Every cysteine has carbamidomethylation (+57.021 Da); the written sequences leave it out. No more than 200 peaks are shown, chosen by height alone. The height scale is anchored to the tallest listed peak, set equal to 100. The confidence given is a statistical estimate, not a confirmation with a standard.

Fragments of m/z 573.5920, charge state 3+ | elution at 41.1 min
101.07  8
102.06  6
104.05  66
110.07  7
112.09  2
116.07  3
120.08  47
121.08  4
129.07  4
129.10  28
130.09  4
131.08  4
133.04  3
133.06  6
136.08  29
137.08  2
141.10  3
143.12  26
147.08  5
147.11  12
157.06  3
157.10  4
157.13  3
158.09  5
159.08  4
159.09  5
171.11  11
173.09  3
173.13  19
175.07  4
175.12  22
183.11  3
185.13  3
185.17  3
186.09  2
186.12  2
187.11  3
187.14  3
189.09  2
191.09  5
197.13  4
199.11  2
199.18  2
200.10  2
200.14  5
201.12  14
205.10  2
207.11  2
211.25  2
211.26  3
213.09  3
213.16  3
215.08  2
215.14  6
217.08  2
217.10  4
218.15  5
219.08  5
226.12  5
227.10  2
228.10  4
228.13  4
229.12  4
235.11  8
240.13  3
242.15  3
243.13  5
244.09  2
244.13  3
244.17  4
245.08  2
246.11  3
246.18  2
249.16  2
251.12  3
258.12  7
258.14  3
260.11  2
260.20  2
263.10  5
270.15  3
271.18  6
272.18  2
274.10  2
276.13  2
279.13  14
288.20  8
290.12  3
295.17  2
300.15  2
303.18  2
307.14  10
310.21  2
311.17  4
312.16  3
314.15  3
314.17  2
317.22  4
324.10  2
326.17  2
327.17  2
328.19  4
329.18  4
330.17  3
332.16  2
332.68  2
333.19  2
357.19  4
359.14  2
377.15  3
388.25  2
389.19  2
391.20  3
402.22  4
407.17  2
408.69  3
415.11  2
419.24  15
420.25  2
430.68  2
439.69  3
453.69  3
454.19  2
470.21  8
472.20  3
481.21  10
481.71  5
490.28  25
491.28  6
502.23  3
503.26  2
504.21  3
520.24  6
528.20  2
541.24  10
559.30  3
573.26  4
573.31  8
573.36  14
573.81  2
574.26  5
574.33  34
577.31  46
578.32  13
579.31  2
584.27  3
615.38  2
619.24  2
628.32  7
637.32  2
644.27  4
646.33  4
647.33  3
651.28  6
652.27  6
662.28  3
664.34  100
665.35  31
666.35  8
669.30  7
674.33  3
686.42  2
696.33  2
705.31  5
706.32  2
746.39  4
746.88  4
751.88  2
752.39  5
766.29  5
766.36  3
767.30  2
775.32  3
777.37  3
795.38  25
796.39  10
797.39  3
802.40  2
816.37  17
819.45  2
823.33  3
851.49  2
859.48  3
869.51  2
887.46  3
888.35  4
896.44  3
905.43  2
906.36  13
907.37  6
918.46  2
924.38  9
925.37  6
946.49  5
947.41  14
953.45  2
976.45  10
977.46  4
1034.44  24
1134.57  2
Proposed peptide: FDKEMDGTMSSAMLR
Confidence in the match: 99%
Calculated mass: 1717.7474 Da
Mass error: +4.0 ppm
Intensity explained: 46%
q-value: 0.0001
Neutral mass: 1717.754 Da
Termini: one end was not made by the enzyme
Residues the ladder does not order: F1-D2
Peak assignments:
  175.12 y1
  288.20 y2
  419.24 y3
  490.28 y4
  577.31 y5
  664.34 y6
  332.68 y6(2+)
  795.38 y7
  953.45 y9
  263.10 b2
  391.20 b3
  520.24 b4
  651.28 b5
  823.33 b7
  924.38 b8
  158.09 y1-17
  271.18 y2-17
  402.22 y3-17
  559.30 y5-18
  646.33 y6-18
  777.37 y7-18
  389.19 y7-18(2+)
  502.23 b4-18
  906.36 b8-18
  453.69 b8-18(2+)
  235.11 a2
  131.08 GT-28 internal
  147.08 SS-28 internal
  157.06 SS-18 internal
  159.08 GT internal
  175.07 SS internal
  191.09 MS-28 internal
  219.08 MS internal
  228.10 SSA-18 internal
  240.13 KE-18 internal
  244.13 DK internal
  246.11 SSA internal
  258.14 KE internal
  274.10 DGT internal
  290.12 GTM internal
  377.15 GTMS internal
  504.21 DKEM internal
  102.06 Imm-E
  104.05 Imm-M
  112.09 Imm-R-17
  120.08 Imm-F
  121.08 Imm-F M+1
  272.18 y2-17 M+1
  420.25 y3 M+1
  454.19 b8-18(2+) M+1
  491.28 y4 M+1
  578.32 y5 M+1
  579.31 y5 M+2
  647.33 y6-18 M+1
  665.35 y6 M+1
  666.35 y6 M+2
  796.39 y7 M+1
  797.39 y7 M+2
  907.37 b8-18 M+1
  925.37 b8 M+1

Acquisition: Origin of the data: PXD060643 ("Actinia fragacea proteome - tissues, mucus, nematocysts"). The biological material was derived from Actinia fragacea. Cleavage enzyme: trypsin. Data were collected with HCD fragmentation on Q Exactive HF.